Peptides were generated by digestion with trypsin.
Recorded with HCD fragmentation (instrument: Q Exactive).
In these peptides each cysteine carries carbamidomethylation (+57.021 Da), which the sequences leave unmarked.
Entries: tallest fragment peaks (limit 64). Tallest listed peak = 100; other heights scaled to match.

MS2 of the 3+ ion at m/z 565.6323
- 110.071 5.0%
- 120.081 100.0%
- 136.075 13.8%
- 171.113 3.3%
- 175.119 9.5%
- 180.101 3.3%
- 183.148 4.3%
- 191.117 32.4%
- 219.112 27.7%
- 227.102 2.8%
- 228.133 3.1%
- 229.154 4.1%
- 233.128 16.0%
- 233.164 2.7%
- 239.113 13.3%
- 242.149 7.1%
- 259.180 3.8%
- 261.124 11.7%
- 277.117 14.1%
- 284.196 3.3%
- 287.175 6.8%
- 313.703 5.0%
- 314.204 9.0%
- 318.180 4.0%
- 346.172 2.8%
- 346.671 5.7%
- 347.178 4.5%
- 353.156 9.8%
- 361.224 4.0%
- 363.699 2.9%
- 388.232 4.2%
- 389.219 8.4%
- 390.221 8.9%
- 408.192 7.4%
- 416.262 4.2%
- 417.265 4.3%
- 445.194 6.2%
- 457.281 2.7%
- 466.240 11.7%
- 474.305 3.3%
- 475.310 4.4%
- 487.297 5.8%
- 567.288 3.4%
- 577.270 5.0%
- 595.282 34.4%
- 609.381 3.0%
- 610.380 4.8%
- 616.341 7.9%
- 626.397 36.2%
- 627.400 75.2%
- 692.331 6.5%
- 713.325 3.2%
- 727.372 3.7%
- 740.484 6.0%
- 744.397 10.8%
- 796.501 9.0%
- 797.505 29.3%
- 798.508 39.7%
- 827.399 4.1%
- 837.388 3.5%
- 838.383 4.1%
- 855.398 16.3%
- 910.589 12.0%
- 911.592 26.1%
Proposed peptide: LM[Oxidation]FITDTIQEVVNR [secure, 99%]
Modifications: oxidation on M2 | Calculated mass: 1693.8709 Da | Order not shown by the fragments: L1-M2, I4-I8, V12-N13
Peak assignments: y1+ (175.119) | y3+ (388.232) | y4+ (487.297) | y5+ (616.341) | y6+ (744.397) | b2+ (261.124) | b3+ (408.192) | y6-NH3+ (727.372) | y6-H2O++ (363.699) | b4-CH4SO+ (457.281) | a2+ (233.128) | imm(F) (120.081)